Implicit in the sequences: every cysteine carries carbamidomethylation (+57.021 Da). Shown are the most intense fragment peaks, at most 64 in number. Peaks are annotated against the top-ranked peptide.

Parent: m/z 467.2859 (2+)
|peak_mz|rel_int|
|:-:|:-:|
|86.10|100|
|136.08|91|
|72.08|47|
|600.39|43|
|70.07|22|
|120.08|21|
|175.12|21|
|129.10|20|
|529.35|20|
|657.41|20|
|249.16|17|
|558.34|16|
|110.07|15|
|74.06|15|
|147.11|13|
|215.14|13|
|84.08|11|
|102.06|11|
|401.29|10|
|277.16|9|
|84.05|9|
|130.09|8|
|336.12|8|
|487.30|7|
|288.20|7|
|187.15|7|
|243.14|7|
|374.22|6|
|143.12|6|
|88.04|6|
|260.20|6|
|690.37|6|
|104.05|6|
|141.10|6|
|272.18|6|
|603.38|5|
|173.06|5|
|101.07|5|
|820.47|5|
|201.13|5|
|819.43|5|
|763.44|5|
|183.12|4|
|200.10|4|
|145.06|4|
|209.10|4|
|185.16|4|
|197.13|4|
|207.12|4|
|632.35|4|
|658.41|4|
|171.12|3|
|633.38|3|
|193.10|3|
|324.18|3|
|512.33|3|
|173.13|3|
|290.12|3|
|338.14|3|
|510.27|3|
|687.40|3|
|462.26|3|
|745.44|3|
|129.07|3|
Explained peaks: 175.12 (y1 +R) | 374.22 (y3 +AQ) | 487.30 (y4 +L) | 558.34 (y5 +A) | 657.41 (y6 +V) | 820.47 (y7 +Y) | 277.16 (b2 +LY) | 249.16 (a2) | 143.12 (internal VA-CO) | 171.12 (internal VA) | 200.10 (internal AQ) | 72.08 (imm V) | 84.05 (imm Q-NH3) | 86.10 (imm L/I) | 101.07 (imm Q) | 136.08 (imm Y)
Best candidate: LYVALAQR (confidence 90%)
Elemental formula: C43H72N12O11; Theoretical neutral mass: 932.5444 Da; Mass error: +13.8 ppm; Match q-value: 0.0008; Precursor neutral mass: 932.557 Da

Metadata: Material from Homo sapiens was analysed. Conditions of this sample: strain: HK-2; material: cells. Protein digestion was performed with trypsin. Run on Q Exactive, fragmented with HCD.